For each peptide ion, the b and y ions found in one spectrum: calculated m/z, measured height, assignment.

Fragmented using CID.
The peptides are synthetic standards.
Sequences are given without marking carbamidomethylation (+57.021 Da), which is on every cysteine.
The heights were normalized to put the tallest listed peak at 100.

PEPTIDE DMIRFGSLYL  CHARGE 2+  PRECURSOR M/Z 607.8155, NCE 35
247.075	5	b2
295.165	22	y2
360.159	2	b3
408.249	3	y3
460.737	7	b8++
484.782	3	y8++
495.281	4	y4
516.260	13	b4
542.268	100	b9++
550.302	1	y9++
552.303	4	y5
663.328	5	b5
699.371	13	y6
720.350	8	b6
807.382	8	b7
855.472	13	y7
920.466	63	b8
968.556	8	y8
1083.529	18	b9

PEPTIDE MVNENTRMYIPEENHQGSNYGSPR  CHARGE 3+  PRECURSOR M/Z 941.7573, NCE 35
272.172	2	y2
359.204	1	y3
416.225	6	y4
423.200	2	b7++
474.202	4	b4
483.225	3	y9++
551.755	10	y10++
570.252	3	b9++
579.289	10	y5
588.245	1	b5
608.776	12	y11++
626.794	2	b10++
673.298	8	y12++
675.321	2	b11++
689.292	2	b6
693.331	11	y6
737.819	3	y13++
739.842	4	b12++
780.363	13	y7
786.345	96	y14++
804.363	5	b13++
837.385	74	y8
842.887	10	y15++
845.393	15	b7
861.385	4	b14++
924.419	43	y16++
929.914	18	b15++
965.444	38	y9
976.434	9	b8
989.939	3	y17++
993.943	39	b16++
1022.454	12	b17++
1065.970	5	b18++
1067.990	2	y18++
1102.502	11	y10
1118.514	4	y19++
1122.992	5	b19++
1139.497	23	b9
1175.535	5	y20++
1204.523	6	b20++
1216.545	10	y11
1233.034	4	b21++
1240.056	6	y21++
1252.581	100	b10
1276.550	8	b22++
1297.078	10	y22++
1345.588	4	y12
1346.612	4	y23++
1349.634	3	b11
1474.631	3	y13
1478.677	9	b12
1571.683	13	y14
1607.719	8	b13
1721.762	8	b14

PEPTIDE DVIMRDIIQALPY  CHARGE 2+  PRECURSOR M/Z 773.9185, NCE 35
279.134	41	y2
392.218	3	y3
459.227	2	b4
542.795	6	b9++
578.313	48	b10++
591.314	2	y5
610.329	1	y10++
615.328	1	b5
634.855	29	b11++
666.871	2	y11++
683.382	4	b12++
704.398	2	y6
716.405	3	y12++
730.355	4	b6
843.439	2	b7
956.523	4	b8
1084.582	2	b9
1088.610	3	y9
1155.619	9	b10
1268.703	100	b11

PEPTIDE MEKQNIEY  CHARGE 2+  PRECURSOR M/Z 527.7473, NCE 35
182.081	29	y1
259.126	1	b4++
261.090	18	b2
311.124	17	y2
316.147	1	b5++
372.689	6	b6++
389.185	3	b3
397.706	3	y6++
424.208	13	y3
437.210	100	b7++
462.227	25	y7++
517.244	8	b4
538.251	1	y4
631.287	8	b5
666.309	5	y5
744.371	70	b6
794.404	45	y6
873.413	66	b7
923.447	13	y7

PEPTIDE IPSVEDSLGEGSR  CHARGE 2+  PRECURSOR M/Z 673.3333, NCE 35
211.144	4	b2
262.151	1	y2
298.176	3	b3
319.172	6	y3
397.245	4	b4
410.693	2	y8++
448.215	5	y4
475.215	2	y9++
505.237	16	y5
524.749	2	y10++
526.287	12	b5
568.265	3	y11++
616.791	100	y12++
618.321	8	y6
641.314	21	b6
705.353	17	y7
728.346	5	b7
820.380	16	y8
841.430	3	b8
898.452	3	b9
949.422	26	y9
1027.494	3	b10
1048.491	10	y10
1084.516	1	b11
1135.523	27	y11
1171.548	1	b12
1232.575	5	y12

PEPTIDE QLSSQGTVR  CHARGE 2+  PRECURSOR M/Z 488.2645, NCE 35
175.119	9	y1
216.632	4	y4++
242.150	34	b2
274.187	22	y2
280.661	3	y5++
324.177	7	y6++
329.182	4	b3
367.693	20	y7++
375.235	12	y3
416.214	6	b4
424.235	4	y8++
432.257	100	y4
544.273	3	b5
560.315	21	y5
601.294	1	b6
647.347	13	y6
702.342	2	b7
734.379	74	y7
801.410	4	b8
847.463	3	y8

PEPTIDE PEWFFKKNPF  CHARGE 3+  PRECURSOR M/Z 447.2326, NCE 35
166.086	3	y1
227.103	18	b2
253.142	1	y4++
263.139	28	y2
317.190	7	y5++
377.182	9	y3
390.724	20	y6++
413.182	26	b3
418.211	19	b6++
464.258	9	y7++
482.258	11	b7++
505.277	16	y4
539.279	31	b8++
557.298	100	y8++
560.250	18	b4
587.806	7	b9++
621.819	58	y9++
633.372	16	y5
707.319	8	b5
780.440	7	y6
835.414	3	b6
927.509	3	y7
963.509	3	b7

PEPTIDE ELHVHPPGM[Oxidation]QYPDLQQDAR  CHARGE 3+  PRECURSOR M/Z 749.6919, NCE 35
246.156	8	y2
361.183	1	y3
380.193	4	b3
471.736	17	y8++
479.261	3	b4
489.242	5	y4
507.745	5	b9++
553.267	6	y9++
571.774	8	b10++
616.320	13	b5
617.300	12	y5
653.306	30	b11++
690.814	5	y11++
701.832	2	b12++
713.373	3	b6
719.325	3	y12++
730.384	14	y6
759.346	2	b13++
767.851	3	y13++
815.888	2	b14++
816.378	56	y14++
845.411	6	y7
879.917	2	b15++
884.907	12	y15++
934.441	14	y16++
942.464	100	y8
943.946	50	b16++
1001.460	19	b17++
1002.971	12	y17++
1014.483	2	b9
1036.978	1	b18++
1105.527	6	y9
1142.541	2	b10
1233.586	2	y10
1305.604	3	b11

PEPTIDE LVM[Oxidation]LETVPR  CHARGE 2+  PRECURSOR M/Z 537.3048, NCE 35
175.119	18	y1
213.160	17	b2
272.172	61	y2
301.169	1	y5++
357.711	4	y6++
360.195	34	b3
371.240	21	y3
431.229	100	y7++
472.288	51	y4
473.279	41	b4
480.763	63	y8++
601.330	47	y5
602.322	43	b5
703.370	26	b6
714.414	58	y6
802.438	20	b7
861.450	64	y7
899.491	8	b8
960.518	3	y8

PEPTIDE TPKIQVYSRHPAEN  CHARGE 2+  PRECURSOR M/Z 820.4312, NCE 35
327.203	1	b3
430.193	29	y4
440.287	12	b4
459.258	3	b8++
487.228	3	y8++
537.309	1	b9++
567.252	9	y5
568.345	9	b5
600.791	23	y10++
605.838	4	b10++
654.365	9	b11++
657.333	8	y11++
667.414	16	b6
689.883	53	b12++
721.381	45	y12++
723.353	29	y6
754.404	100	b13++
769.907	17	y13++
810.385	33	y7
830.477	13	b7
917.509	3	b8
973.449	40	y8
1072.517	17	y9
1073.610	32	b9
1200.576	31	y10
1210.669	76	b10
1313.660	20	y11
1441.755	8	y12

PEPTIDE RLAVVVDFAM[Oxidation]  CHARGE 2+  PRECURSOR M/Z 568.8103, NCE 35
166.053	11	y1
237.090	24	y2
270.192	3	b2
341.230	5	b3
384.159	24	y3
440.298	41	b4
450.769	12	b8++
486.287	18	b9++
499.186	78	y4
539.366	61	b5
598.254	47	y5
638.435	100	b6
697.323	42	y6
753.462	37	b7
796.391	6	y7
867.428	2	y8
900.530	48	b8
971.567	100	b9

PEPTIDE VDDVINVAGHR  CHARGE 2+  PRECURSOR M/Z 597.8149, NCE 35
175.119	9	y1
215.103	10	b2
270.156	2	y5++
312.178	14	y2
327.178	4	y6++
330.130	48	b3
369.199	38	y3
383.720	12	y7++
429.198	29	b4
433.254	18	y8++
440.236	76	y4
490.767	48	y9++
510.759	5	b10++
539.305	38	y5
542.282	18	b5
548.281	21	y10++
653.348	100	y6
656.325	12	b6
755.393	23	b7
766.432	84	y7
826.430	10	b8
865.500	9	y8
883.452	2	b9
980.527	15	y9
1020.511	13	b10
1095.554	2	y10